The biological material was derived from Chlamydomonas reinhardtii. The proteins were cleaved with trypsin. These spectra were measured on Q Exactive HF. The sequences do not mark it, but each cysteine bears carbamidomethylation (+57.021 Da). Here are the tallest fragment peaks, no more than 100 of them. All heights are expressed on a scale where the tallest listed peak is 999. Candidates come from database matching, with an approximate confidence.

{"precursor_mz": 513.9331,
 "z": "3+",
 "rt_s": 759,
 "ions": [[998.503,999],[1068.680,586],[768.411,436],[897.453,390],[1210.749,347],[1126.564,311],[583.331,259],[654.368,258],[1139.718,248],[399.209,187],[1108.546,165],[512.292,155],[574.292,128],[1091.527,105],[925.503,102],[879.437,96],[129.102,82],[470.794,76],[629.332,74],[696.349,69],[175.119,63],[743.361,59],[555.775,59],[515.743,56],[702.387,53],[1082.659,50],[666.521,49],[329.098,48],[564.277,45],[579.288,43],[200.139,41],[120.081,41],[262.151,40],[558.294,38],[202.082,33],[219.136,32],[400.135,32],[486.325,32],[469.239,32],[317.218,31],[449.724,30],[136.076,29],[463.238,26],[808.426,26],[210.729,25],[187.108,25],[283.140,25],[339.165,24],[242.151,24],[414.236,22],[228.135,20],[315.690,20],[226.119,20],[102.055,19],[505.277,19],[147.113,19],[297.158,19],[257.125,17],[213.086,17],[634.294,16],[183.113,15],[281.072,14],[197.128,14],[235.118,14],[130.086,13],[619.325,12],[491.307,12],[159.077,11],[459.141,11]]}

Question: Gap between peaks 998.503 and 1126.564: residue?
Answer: For a gap of 128.061, the match is glutamine (Q), with residue mass 128.059.

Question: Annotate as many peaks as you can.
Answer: 998.503 is y9, 768.411 is y7, 897.453 is y8, 1126.564 is y10, 583.331 is y5, 654.368 is y6, 399.209 is y3, 1108.546 is y10-H2O, 512.292 is y4, 879.437 is y8-H2O, 175.119 is y1, 200.139 is int NL-CO, 262.151 is y2, 202.082 is int SN, 187.108 is b2, 283.140 is b3-H2O, 242.151 is int LQ, 414.236 is b4, 228.135 is int NL, 102.055 is Imm-E, 257.125 is int NAA

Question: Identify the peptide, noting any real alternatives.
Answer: VSNLQTENAALHSR 99%